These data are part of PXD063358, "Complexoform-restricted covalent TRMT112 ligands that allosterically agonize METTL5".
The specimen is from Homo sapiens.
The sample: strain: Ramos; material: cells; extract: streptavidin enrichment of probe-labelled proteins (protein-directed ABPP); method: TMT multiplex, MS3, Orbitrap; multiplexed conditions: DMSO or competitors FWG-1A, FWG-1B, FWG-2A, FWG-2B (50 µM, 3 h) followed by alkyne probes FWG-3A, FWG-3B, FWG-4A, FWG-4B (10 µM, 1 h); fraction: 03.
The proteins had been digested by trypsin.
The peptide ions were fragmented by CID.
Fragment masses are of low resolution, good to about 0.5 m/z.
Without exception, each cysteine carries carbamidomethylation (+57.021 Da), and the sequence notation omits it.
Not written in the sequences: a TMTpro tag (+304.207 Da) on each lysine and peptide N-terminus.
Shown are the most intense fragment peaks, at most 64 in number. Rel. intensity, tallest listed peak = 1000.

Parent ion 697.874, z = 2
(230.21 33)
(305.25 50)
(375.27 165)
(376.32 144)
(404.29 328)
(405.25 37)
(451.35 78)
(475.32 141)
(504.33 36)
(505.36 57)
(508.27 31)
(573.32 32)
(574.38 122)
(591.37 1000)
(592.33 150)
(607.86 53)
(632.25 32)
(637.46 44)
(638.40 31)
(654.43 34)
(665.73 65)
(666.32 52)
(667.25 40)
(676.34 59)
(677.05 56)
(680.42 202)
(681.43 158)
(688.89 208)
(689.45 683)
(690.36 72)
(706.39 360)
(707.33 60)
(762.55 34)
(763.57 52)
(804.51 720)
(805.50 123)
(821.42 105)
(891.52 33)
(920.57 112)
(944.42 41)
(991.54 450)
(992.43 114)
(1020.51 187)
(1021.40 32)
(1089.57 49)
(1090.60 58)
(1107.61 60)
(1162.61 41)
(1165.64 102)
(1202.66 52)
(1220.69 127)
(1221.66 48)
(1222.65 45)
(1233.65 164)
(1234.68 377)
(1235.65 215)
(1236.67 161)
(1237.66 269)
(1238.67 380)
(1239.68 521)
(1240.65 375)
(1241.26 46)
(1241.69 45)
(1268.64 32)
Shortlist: {"VAVDDSESLR": "99%"}
Modifications: only the fixed ones
Calculated monoisotopic mass: 1393.7374 Da
Protein: Ubiquitin carboxyl-terminal hydrolase 34 (USP34, Q70CQ2)
Position in protein: 1370-1379
Measured neutral mass: 1393.733 Da
Peak assignments:
| m/z | ion |
|---|---|
| 591.37 | y5+ |
| 804.51 | b5+ |
| 991.54 | y9+ |
| 706.39 | y6+ |
| 404.29 | b1+ |
| 688.89 | precursor-H2O++ |
| 1020.51 | b7+ |
| 375.27 | y3+ |
| 592.33 | y5+ isotope |
| 475.32 | b2+ |
| 1220.69 | b9+ |
| 805.50 | b5+ isotope |
| 574.38 | b3+ |
| 992.43 | y9+ isotope |
| 920.57 | y8+ |
| 821.42 | y7+ |
| 707.33 | y6+ isotope |
| 1107.61 | b8+ |
| 1090.60 | b8-NH3+ |
| 1202.66 | b9-H2O+ |
| 1089.57 | b8-H2O+ |
| 1221.66 | b9+ isotope |
| 405.25 | b1+ isotope |
| 504.33 | y4+ |
| 891.52 | b6+ |
| 573.32 | y5-H2O+ |
| 1021.40 | b7+ isotope |